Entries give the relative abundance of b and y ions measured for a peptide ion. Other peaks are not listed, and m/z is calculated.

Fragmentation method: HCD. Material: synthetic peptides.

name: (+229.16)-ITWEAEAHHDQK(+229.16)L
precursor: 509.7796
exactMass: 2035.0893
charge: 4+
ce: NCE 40
peakList:
- [132.102, 5, "y(1)+"]
- [343.254, 63, "b(1)+"]
- [435.256, 42, "y(5)++"]
- [444.302, 100, "b(2)+"]
- [489.360, 15, "y(2)+"]
- [503.785, 26, "y(6)++"]
- [539.304, 15, "y(7)++"]
- [603.825, 5, "y(8)++"]
- [617.418, 35, "y(3)+"]
- [630.381, 54, "b(3)+"]
- [639.344, 24, "y(9)++"]
- [703.865, 7, "y(10)++"]
- [732.445, 59, "y(4)+"]
- [759.424, 26, "b(4)+"]
- [830.461, 4, "b(5)+"]
- [869.504, 46, "y(5)+"]
- [1006.563, 4, "y(6)+"]
- [1030.541, 4, "b(7)+"]

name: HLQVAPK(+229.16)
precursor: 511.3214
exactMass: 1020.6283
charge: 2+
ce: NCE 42
peakList:
- [251.150, 58, "b(2)+"]
- [376.276, 73, "y(1)+"]
- [379.209, 9, "b(3)+"]
- [473.328, 100, "y(2)+"]
- [478.277, 4, "b(4)+"]
- [544.366, 29, "y(3)+"]
- [643.434, 9, "y(4)+"]
- [771.493, 7, "y(5)+"]
- [884.577, 4, "y(6)+"]

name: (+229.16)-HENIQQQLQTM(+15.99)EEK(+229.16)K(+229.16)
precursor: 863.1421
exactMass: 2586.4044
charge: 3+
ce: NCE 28
peakList:
- [305.661, 18, "b(3)++"]
- [362.203, 18, "b(4)++"]
- [367.229, 65, "b(1)+"]
- [367.270, 24, "y(2)++"]
- [376.276, 65, "y(1)+"]
- [426.232, 41, "b(5)++"]
- [431.792, 24, "y(3)++"]
- [490.262, 53, "b(6)++"]
- [496.272, 59, "b(2)+"]
- [554.291, 53, "b(7)++"]
- [610.315, 94, "b(3)+"]
- [610.833, 18, "b(8)++"]
- [620.355, 6, "y(6)++"]
- [684.384, 12, "y(7)++"]
- [723.399, 88, "b(4)+"]
- [725.386, 6, "b(10)++"]
- [733.534, 29, "y(2)+"]
- [740.926, 12, "y(8)++"]
- [804.955, 6, "y(9)++"]
- [851.457, 100, "b(5)+"]
- [933.014, 6, "y(11)++"]
- [979.516, 59, "b(6)+"]
- [989.556, 6, "y(12)++"]
- [991.619, 29, "y(4)+"]
- [1046.577, 6, "y(13)++"]
- [1106.575, 12, "b(14)++"]
- [1107.574, 59, "b(7)+"]
- [1111.099, 6, "y(14)++"]
- [1138.654, 6, "y(5)+"]
- [1220.658, 41, "b(8)+"]
- [1239.702, 6, "y(6)+"]
- [1348.717, 18, "b(9)+"]
- [1367.760, 12, "y(7)+"]

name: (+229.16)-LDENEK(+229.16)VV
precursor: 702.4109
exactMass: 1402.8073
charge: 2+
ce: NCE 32
peakList:
- [343.254, 32, "b(1)+"]
- [458.281, 62, "b(2)+"]
- [574.413, 27, "y(3)+"]
- [587.324, 19, "b(3)+"]
- [594.337, 82, "b(6)++"]
- [643.871, 100, "b(7)++"]
- [701.367, 10, "b(4)+"]
- [817.498, 17, "y(5)+"]
- [830.409, 21, "b(5)+"]
- [946.541, 28, "y(6)+"]
- [1061.568, 28, "y(7)+"]

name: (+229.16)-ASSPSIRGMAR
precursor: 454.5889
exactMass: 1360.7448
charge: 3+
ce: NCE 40
peakList:
- [175.119, 100, "y(1)+"]
- [246.156, 5, "y(2)+"]
- [295.663, 5, "y(5)++"]
- [301.207, 12, "b(1)+"]
- [352.205, 8, "y(6)++"]
- [377.197, 5, "y(3)+"]
- [388.239, 21, "b(2)+"]
- [434.218, 47, "y(4)+"]
- [444.248, 14, "y(8)++"]
- [464.774, 10, "b(7)++"]
- [475.271, 73, "b(3)+"]
- [487.764, 7, "y(9)++"]
- [493.285, 8, "b(8)++"]
- [531.280, 21, "y(10)++"]
- [558.805, 15, "b(9)++"]
- [572.324, 6, "b(4)+"]
- [590.319, 3, "y(5)+"]
- [594.324, 25, "b(10)++"]
- [659.356, 31, "b(5)+"]
- [772.440, 4, "b(6)+"]

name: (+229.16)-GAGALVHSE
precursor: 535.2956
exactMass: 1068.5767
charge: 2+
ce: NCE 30
peakList:
- [148.060, 6, "y(1)+"]
- [235.092, 6, "y(2)+"]
- [372.151, 47, "y(3)+"]
- [418.253, 79, "b(7)++"]
- [461.769, 34, "b(8)++"]
- [471.220, 4, "y(4)+"]
- [486.287, 12, "b(4)+"]
- [599.371, 38, "b(5)+"]
- [698.440, 100, "b(6)+"]
- [835.499, 5, "b(7)+"]

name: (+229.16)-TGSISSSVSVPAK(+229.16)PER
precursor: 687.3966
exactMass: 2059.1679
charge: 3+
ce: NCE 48
peakList:
- [175.119, 56, "y(1)+"]
- [304.162, 2, "y(2)+"]
- [331.218, 18, "b(1)+"]
- [379.740, 1, "y(4)++"]
- [388.239, 20, "b(2)+"]
- [401.214, 35, "y(3)+"]
- [463.785, 20, "y(6)++"]
- [475.271, 100, "b(3)+"]
- [513.319, 1, "y(7)++"]
- [556.835, 1, "y(8)++"]
- [588.355, 56, "b(4)+"]
- [675.387, 33, "b(5)+"]
- [758.472, 3, "y(4)+"]
- [762.419, 24, "b(6)+"]
- [829.509, 5, "y(5)+"]
- [849.452, 31, "b(7)+"]
- [926.562, 41, "y(6)+"]
- [948.520, 7, "b(8)+"]
- [1025.630, 4, "y(7)+"]
- [1035.552, 8, "b(9)+"]
- [1112.662, 10, "y(8)+"]
- [1211.731, 2, "y(9)+"]
- [1298.763, 2, "y(10)+"]
- [1385.795, 2, "y(11)+"]
- [1472.827, 4, "y(12)+"]

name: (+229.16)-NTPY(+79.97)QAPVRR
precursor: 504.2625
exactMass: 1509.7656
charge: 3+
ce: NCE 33
peakList:
- [166.114, 7, "y(2)++"]
- [175.119, 29, "y(1)+"]
- [215.648, 1, "y(3)++"]
- [264.174, 100, "y(4)++"]
- [299.693, 27, "y(5)++"]
- [331.220, 3, "y(2)+"]
- [344.213, 10, "b(1)+"]
- [363.722, 7, "y(6)++"]
- [430.288, 2, "y(3)+"]
- [445.261, 45, "b(2)+"]
- [527.341, 18, "y(4)+"]
- [533.763, 14, "y(8)++"]
- [542.314, 1, "b(3)+"]
- [584.287, 8, "y(9)++"]
- [598.378, 7, "y(5)+"]
- [668.834, 23, "b(9)++"]
- [726.437, 1, "y(6)+"]
- [785.343, 15, "b(4)+"]
- [913.402, 11, "b(5)+"]
- [984.439, 16, "b(6)+"]
- [1066.519, 2, "y(8)+"]
- [1180.560, 2, "b(8)+"]

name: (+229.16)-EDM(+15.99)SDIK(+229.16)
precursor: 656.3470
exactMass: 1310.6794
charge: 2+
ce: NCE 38
peakList:
- [359.213, 23, "b(1)+"]
- [376.276, 34, "y(1)+"]
- [474.240, 69, "b(2)+"]
- [489.360, 100, "y(2)+"]
- [604.387, 18, "y(3)+"]
- [621.275, 2, "b(3)+"]
- [691.419, 16, "y(4)+"]
- [708.307, 2, "b(4)+"]
- [823.334, 19, "b(5)+"]
- [838.454, 4, "y(5)+"]
- [936.418, 4, "b(6)+"]
- [953.481, 2, "y(6)+"]

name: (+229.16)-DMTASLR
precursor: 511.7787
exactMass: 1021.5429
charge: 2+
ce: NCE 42
peakList:
- [175.119, 100, "y(1)+"]
- [288.203, 8, "y(2)+"]
- [345.197, 37, "b(1)+"]
- [375.235, 5, "y(3)+"]
- [446.272, 8, "y(4)+"]
- [476.238, 22, "b(2)+"]
- [547.320, 8, "y(5)+"]
- [577.285, 37, "b(3)+"]
- [648.322, 44, "b(4)+"]
- [678.360, 49, "y(6)+"]
- [735.354, 45, "b(5)+"]

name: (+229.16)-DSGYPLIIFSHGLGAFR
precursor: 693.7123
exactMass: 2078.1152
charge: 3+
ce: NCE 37
peakList:
- [175.119, 11, "y(1)+"]
- [322.187, 1, "y(2)+"]
- [345.197, 3, "b(1)+"]
- [379.209, 15, "y(7)++"]
- [393.224, 1, "y(3)+"]
- [422.725, 7, "y(8)++"]
- [432.229, 4, "b(2)+"]
- [450.246, 8, "y(4)+"]
- [489.251, 15, "b(3)+"]
- [496.259, 6, "y(9)++"]
- [552.801, 4, "y(10)++"]
- [563.330, 6, "y(5)+"]
- [609.343, 2, "y(11)++"]
- [620.352, 42, "y(6)+"]
- [652.314, 100, "b(4)+"]
- [714.411, 2, "y(13)++"]
- [749.367, 8, "b(5)+"]
- [757.410, 23, "y(7)+"]
- [758.904, 2, "b(12)++"]
- [843.956, 1, "b(14)++"]
- [844.442, 40, "y(8)+"]
- [862.451, 81, "b(6)+"]
- [879.475, 1, "b(15)++"]
- [975.535, 35, "b(7)+"]
- [991.511, 50, "y(9)+"]
- [1088.619, 9, "b(8)+"]
- [1104.595, 32, "y(10)+"]
- [1217.679, 12, "y(11)+"]
- [1235.687, 3, "b(9)+"]
- [1322.719, 2, "b(10)+"]
- [1330.763, 2, "y(12)+"]
- [1427.816, 3, "y(13)+"]

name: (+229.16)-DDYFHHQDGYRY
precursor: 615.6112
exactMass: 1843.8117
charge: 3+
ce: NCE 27
peakList:
- [182.081, 2, "y(1)+"]
- [345.197, 3, "b(1)+"]
- [454.211, 15, "b(5)++"]
- [460.224, 30, "b(2)+"]
- [469.709, 95, "y(7)++"]
- [522.740, 24, "b(6)++"]
- [538.239, 19, "y(8)++"]
- [558.267, 34, "y(4)+"]
- [586.770, 18, "b(7)++"]
- [611.773, 6, "y(9)++"]
- [623.287, 25, "b(3)+"]
- [644.283, 28, "b(8)++"]
- [672.794, 6, "b(9)++"]
- [673.294, 37, "y(5)+"]
- [693.305, 21, "y(10)++"]
- [750.818, 4, "y(11)++"]
- [770.356, 72, "b(4)+"]
- [801.353, 83, "y(6)+"]
- [907.415, 100, "b(5)+"]
- [938.411, 46, "y(7)+"]
- [1044.474, 2, "b(6)+"]
- [1075.470, 6, "y(8)+"]

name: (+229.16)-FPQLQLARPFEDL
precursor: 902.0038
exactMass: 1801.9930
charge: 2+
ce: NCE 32
peakList:
- [377.239, 99, "b(1)+"]
- [474.291, 2, "b(2)+"]
- [592.361, 24, "b(8)++"]
- [602.350, 6, "b(3)+"]
- [620.293, 14, "y(5)+"]
- [713.888, 14, "y(12)++"]
- [715.434, 6, "b(4)+"]
- [776.394, 5, "y(6)+"]
- [778.943, 18, "b(11)++"]
- [836.456, 100, "b(12)++"]
- [843.493, 8, "b(5)+"]
- [847.431, 5, "y(7)+"]
- [956.577, 6, "b(6)+"]
- [960.515, 6, "y(8)+"]
- [1027.614, 4, "b(7)+"]
- [1088.573, 7, "y(9)+"]
- [1201.658, 6, "y(10)+"]
- [1426.769, 42, "y(12)+"]